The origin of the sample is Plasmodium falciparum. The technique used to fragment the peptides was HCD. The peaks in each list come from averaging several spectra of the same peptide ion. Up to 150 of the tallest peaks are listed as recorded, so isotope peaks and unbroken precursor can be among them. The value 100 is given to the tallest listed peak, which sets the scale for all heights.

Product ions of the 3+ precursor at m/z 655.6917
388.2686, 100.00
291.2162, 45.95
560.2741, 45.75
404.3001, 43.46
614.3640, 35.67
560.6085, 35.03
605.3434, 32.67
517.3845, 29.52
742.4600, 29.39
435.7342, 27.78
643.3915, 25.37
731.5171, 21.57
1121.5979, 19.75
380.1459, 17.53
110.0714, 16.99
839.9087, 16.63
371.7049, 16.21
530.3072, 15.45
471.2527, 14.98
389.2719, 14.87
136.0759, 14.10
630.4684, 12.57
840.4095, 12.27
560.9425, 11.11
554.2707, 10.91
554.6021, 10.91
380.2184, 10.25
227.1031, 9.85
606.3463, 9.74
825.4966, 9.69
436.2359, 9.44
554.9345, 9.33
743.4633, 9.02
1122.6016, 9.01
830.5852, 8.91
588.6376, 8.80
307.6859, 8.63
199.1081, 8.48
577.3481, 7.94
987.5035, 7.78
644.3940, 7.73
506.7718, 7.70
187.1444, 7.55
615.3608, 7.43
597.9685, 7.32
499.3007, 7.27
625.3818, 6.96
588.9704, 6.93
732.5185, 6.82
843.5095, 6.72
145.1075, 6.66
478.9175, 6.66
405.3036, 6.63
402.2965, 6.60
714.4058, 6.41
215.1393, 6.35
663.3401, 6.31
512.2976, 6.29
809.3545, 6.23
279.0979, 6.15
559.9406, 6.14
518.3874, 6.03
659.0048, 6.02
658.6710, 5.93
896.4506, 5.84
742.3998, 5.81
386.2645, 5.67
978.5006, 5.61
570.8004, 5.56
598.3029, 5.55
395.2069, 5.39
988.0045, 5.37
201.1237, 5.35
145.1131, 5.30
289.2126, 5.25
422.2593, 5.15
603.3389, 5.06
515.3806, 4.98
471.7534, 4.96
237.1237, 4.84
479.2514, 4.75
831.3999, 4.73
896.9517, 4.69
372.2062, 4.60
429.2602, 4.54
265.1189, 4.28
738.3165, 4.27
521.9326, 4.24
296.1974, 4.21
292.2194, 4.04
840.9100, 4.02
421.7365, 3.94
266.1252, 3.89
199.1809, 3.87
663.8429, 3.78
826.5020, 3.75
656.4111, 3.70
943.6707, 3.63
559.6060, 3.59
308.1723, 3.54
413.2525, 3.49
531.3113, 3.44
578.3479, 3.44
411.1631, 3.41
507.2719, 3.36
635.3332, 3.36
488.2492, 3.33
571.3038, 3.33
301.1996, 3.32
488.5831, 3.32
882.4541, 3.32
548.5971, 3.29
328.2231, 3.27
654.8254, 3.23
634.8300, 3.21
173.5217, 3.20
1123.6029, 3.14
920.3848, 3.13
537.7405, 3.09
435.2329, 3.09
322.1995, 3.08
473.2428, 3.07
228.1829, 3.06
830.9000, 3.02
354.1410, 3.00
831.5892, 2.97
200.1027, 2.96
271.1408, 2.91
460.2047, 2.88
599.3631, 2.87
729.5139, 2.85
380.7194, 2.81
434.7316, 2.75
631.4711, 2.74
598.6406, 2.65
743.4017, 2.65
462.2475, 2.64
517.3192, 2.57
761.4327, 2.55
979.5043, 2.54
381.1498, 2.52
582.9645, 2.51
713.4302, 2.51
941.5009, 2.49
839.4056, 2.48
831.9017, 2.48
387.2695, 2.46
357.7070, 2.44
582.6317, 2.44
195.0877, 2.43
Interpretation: (itraq4)-GINTLVTYDMVPEPK(itraq4)
How sure: confident, 99%
PTMs: an iTRAQ 4-plex tag on the N-terminus and an iTRAQ 4-plex tag on K15
Explained intensity: 35%
Stretches of unproven order: G1-N3, Y8-D9, P12-E13
Fragment assignments: {"291.2162": "y1", "388.2686": "y2", "614.3640": "y4", "307.6859": "y4^2", "713.4302": "y5", "429.2602": "b3", "530.3072": "b4", "643.3915": "b5", "742.4600": "b6", "843.5095": "b7", "1121.5979": "b9", "499.3007": "y3-18", "471.2527": "y7-18^2", "512.2976": "b4-18", "625.3818": "b5-18", "825.4966": "b7-18", "380.1459": "internal TYD", "136.0759": "imm(Y)", "145.1075": "tag ion", "292.2194": "y1 M+1", "381.1498": "internal TYD M+1", "389.2719": "y2 M+1", "471.7534": "y7-18^2 M+1", "531.3113": "b4 M+1", "615.3608": "y4 M+1", "644.3940": "b5 M+1", "743.4633": "b6 M+1", "826.5020": "b7-18 M+1", "1122.6016": "b9 M+1", "1123.6029": "b9 M+2"}